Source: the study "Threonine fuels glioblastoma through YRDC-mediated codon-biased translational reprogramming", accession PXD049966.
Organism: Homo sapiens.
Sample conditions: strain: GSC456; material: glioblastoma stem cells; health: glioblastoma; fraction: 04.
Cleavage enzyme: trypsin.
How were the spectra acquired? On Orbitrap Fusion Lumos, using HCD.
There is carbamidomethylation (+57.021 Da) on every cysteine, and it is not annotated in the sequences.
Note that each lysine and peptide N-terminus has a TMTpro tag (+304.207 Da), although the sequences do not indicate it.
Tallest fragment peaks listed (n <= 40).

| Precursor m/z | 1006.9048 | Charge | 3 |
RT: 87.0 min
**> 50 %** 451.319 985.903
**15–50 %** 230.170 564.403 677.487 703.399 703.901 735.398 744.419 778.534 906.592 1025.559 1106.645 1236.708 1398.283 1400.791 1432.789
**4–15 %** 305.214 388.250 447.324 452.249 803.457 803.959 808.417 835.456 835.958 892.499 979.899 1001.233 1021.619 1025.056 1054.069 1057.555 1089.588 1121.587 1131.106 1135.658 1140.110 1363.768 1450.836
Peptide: M[Oxidation]IQDGKGDVTITNDGATILK - 0.99
Modifications: oxidation on M1; Theoretical neutral mass: 3017.6889 Da; Mass error: +1.2 ppm; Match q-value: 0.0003; Species: Homo sapiens; Observed mass: 3017.693 Da; Stretches of unproven order: I2-D4, G5-D8, G15-A16
Assigned peaks:
305.214	intact tag
451.319	y1
452.249	b1
564.403	y2
677.487	y3
735.398	b8 2+
744.419	b4-CH4SO
778.534	y4
808.417	b4
835.456	b10 2+
835.958	b10 2+ iso1
906.592	y6
1001.233	parent-NH3 3+
1021.619	y7
1135.658	y8
1236.708	y9
1450.836	y11